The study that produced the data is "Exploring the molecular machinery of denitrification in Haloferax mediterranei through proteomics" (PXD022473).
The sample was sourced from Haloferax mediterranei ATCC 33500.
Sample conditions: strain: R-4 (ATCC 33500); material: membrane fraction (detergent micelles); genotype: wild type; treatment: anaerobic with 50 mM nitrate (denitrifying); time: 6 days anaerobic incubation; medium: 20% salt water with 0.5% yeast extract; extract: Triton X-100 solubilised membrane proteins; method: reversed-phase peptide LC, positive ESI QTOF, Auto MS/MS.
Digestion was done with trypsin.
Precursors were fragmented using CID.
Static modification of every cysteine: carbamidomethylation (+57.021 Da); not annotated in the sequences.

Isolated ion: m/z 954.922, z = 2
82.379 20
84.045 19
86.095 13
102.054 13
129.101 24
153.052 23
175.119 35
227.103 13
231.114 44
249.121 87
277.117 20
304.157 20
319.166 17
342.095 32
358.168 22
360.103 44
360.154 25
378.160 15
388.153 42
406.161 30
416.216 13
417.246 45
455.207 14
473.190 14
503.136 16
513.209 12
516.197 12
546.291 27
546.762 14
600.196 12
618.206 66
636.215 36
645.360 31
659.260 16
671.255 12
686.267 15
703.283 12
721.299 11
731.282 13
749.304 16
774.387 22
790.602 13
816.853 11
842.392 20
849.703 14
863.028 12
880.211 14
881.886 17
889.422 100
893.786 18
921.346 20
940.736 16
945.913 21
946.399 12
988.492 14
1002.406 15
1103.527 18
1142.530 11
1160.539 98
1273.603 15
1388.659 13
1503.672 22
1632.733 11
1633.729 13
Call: EFEDDLGDVDEVELER
Certainty: high
PTMs: none; Chemical formula: C80H121N19O35; Monoisotopic mass: 1907.8272 Da; Intensity explained: 71%; Cleavages seen: 14 of 15; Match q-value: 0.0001; From protein: Aconitate hydratase (acnA, I3R1X8); Residues: 398-413; Precursor neutral mass: 1907.829 Da; Residues the ladder does not order: E1-F2
Ion assignments: 175.119 -> y_1 +R, 304.157 -> y_2 +E, 417.246 -> y_3 +L, 546.291 -> y_4 +E, 645.360 -> y_5 +V, 774.387 -> y_6 +E, 889.422 -> y_7 +D, 988.492 -> y_8 +V, 1103.527 -> y_9 +D, 1160.539 -> y_10 +G, 1273.603 -> y_11 +L, 1388.659 -> y_12 +D, 1503.672 -> y_13 +D, 1632.733 -> y_14 +E, 816.853 -> y_14^2, 277.117 -> b_2 +EF, 406.161 -> b_3 +E, 636.215 -> b_5 +DD, 749.304 -> b_6 +L, 921.346 -> b_8 +GD, 1142.530 -> y_10-18, 881.886 -> y_15-17^2, 388.153 -> b_3-18, 618.206 -> b_5-18, 731.282 -> b_6-18, 1002.406 -> b_9-18, 102.054 -> a_1, 249.121 -> a_2, 378.160 -> a_3, 721.299 -> a_6, 945.913 -> precursor-18^2, 946.399 -> precursor-17^2, 342.095 -> int(EDD-18), 360.103 -> int(EDD), 473.190 -> int(EDDL), 84.045 -> Imm-E-18, 86.095 -> Imm-L/I, 1633.729 -> y_14 iso1